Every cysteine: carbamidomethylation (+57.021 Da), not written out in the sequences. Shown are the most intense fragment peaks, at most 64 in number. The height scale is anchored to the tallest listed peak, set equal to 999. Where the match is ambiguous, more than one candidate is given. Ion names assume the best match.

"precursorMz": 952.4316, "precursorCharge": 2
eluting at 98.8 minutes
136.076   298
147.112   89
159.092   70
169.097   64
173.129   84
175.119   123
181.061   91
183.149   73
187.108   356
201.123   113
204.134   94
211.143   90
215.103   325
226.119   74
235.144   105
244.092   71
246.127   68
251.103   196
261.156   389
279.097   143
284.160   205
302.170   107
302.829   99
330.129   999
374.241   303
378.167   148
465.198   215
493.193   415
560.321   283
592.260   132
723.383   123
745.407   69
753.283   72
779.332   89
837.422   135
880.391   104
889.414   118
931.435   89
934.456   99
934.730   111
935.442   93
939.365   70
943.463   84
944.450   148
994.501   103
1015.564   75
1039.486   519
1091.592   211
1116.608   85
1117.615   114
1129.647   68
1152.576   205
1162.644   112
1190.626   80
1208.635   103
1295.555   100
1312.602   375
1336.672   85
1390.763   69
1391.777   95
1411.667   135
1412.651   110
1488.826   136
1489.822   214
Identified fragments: no ion series assigned
Proposed sequence: no confident match
Measured neutral mass: 1902.849 Da

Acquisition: Organism(s): Mus musculus. Sample details: strain: C57BL/6; material: jejunum enterocytes. The peptides result from digestion with trypsin. Acquired with HCD fragmentation.